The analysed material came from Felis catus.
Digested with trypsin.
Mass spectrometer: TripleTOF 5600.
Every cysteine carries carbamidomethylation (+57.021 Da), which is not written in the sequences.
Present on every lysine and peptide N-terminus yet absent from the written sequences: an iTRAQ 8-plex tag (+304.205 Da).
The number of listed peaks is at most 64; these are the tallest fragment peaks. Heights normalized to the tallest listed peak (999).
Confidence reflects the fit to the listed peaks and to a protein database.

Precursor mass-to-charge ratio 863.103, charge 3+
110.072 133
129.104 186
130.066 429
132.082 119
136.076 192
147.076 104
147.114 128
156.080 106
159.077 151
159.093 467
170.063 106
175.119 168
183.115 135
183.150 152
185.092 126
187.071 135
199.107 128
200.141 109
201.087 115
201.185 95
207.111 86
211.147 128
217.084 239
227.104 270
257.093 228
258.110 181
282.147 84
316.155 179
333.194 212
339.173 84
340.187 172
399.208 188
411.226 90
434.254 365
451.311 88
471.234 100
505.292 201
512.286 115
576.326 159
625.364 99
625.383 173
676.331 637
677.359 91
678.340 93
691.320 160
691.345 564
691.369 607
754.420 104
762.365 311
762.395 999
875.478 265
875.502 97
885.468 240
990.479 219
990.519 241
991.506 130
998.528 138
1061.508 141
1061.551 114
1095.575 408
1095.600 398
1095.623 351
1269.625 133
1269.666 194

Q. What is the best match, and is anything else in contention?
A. EAADAIDAEGASSPLMELLHSR
Match confidence: confident, 99%

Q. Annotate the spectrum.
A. y1 = 175.119, y3 = 399.208, y4 = 512.286, y5 = 625.383, y6 = 754.420, y7 = 885.468, y8 = 998.528, y9 = 1095.600, y11 = 1269.666, b1 = 434.254, b2 = 505.292, b3 = 576.326, b4 = 691.345, b5 = 762.395, b6 = 875.478, b7 = 990.519, b8 = 1061.551, internal AAD = 258.110, imm H = 110.072

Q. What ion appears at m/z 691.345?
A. That peak, m/z 691.345, is b4: the first 4 residues (EAAD), charge 1+.

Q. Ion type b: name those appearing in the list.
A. b1, b2, b3, b4, b5, b6, b7 and b8.

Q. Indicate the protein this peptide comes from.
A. Junction plakoglobin (JUP, A0ABI8A071), residues 663 to 684.